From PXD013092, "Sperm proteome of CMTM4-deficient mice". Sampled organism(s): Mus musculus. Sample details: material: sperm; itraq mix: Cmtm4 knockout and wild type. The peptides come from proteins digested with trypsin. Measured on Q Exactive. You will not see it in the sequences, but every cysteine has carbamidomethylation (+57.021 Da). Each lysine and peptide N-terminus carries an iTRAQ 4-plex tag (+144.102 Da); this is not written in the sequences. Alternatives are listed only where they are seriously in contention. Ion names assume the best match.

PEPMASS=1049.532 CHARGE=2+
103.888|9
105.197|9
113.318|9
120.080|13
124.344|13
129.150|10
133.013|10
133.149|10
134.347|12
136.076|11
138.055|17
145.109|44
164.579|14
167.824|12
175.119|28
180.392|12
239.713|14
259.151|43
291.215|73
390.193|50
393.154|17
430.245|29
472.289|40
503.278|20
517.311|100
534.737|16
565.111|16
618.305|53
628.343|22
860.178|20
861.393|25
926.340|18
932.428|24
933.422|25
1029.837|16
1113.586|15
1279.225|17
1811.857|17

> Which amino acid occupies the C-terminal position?
K, that is, lysine.

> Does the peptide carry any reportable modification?
None.

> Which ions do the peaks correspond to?
y(1) +K 291.22
y(3) +PE 517.31
b(1) +N 259.15
b(2) +M 390.19
b(3) +I 503.28
b(4) +D 618.31
b(7) +AGD 861.39
b(8) +A 932.43
y(4)-H2O 628.34
Y immonium 136.08
cleaved tag 145.11

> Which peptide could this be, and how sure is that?
NMIDAGDALIYMEPEK
Reliability: highly likely
Lower-ranked matches: n/a

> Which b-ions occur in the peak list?
b1, b2, b3, b4, b7 and b8.

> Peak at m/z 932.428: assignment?
What appears at m/z 932.428 is b(8), namely the first 8 residues (NMIDAGDA), charge 1+.

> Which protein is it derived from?
Leucine--tRNA ligase, cytoplasmic (Lars1, Q8BMJ2), residues 499 to 514.